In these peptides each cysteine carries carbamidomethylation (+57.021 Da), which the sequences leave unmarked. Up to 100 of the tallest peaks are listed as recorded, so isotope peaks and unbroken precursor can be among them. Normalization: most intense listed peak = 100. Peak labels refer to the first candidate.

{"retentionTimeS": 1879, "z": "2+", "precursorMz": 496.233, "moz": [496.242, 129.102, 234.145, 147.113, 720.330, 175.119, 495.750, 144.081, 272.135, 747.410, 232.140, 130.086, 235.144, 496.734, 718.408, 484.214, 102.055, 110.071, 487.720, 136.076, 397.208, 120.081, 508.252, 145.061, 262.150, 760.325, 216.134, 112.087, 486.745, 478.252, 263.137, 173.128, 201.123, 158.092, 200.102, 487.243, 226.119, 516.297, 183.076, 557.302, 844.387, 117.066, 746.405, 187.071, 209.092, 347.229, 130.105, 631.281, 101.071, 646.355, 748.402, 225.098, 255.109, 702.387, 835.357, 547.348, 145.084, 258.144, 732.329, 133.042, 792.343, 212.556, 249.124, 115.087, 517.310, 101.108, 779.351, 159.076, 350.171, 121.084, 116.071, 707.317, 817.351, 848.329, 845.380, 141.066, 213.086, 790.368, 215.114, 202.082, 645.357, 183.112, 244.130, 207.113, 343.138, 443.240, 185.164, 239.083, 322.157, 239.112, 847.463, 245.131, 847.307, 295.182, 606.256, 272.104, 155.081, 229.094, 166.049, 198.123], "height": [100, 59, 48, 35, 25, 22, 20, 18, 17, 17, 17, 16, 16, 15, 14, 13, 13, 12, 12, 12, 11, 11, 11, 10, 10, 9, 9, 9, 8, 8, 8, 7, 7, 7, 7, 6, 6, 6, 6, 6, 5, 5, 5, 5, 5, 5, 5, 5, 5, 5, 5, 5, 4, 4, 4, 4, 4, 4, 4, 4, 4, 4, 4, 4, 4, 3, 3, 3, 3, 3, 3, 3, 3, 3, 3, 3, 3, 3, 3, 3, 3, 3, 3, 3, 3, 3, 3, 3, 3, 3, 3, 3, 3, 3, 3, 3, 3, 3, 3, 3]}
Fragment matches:
mz,ion
175.12,y1
232.14,y2
508.25,y4
720.33,y6
835.36,y7
272.14,b2
484.21,b4
631.28,b5
760.33,b6
817.35,b7
158.09,y1-NH3
215.11,y2-NH3
606.26,y5-NH3
255.11,b2-NH3
732.33,a6
487.72,p-NH3++
102.06,imm. E
112.09,imm. R-NH3
120.08,imm. F
Candidate peptides:
- RDPDFEGR 0.99
Mods: none
Monoisotopic mass: 990.4519 Da
Cleavages seen: 6 of 7
Precursor neutral mass: 990.451 Da
Order taken from the database: P3-D4

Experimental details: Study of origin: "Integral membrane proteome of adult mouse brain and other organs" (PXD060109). The sample originates from Mus musculus. Sample conditions: genotype: wild type; material: intestine; extract: integral membrane fraction (carbonate-extracted); time: adult. Cleavage enzyme: trypsin.